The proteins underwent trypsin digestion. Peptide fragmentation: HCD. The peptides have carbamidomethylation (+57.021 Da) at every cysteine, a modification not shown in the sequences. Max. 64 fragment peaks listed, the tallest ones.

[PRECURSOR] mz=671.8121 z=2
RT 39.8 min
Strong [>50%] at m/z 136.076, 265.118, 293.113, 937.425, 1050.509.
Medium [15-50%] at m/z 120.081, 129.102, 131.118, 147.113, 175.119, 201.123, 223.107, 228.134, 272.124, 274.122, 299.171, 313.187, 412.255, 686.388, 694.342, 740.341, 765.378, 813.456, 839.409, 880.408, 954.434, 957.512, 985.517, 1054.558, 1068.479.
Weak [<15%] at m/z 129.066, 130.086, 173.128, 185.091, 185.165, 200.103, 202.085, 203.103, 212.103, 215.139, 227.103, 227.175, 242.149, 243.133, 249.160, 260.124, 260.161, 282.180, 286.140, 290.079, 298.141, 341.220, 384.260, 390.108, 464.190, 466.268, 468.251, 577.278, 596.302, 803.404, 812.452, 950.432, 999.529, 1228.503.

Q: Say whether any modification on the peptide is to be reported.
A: No, none to report.

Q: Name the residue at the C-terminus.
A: Lysine, written K.

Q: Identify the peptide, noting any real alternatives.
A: YELGDAPEYSAK - 99%

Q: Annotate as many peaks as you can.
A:
136.076 → imm(Y)
265.118 → a_2
293.113 → b_2
1050.509 → y_10
937.425 → y_9
694.342 → y_6
765.378 → y_7
201.123 → y_2-NH3
129.102 → y_1-H2O
147.113 → y_1
880.408 → y_8
298.141 → int APE
130.086 → y_1-NH3
286.140 → int LGD

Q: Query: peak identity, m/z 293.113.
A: Ion b_2 is the peak at m/z 293.113: the first 2 residues (YE), charge 1+.

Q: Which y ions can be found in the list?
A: y1, y6, y7, y8, y9 and y10.

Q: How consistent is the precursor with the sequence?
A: Theory gives m/z 671.8117; the error is then +0.6 ppm.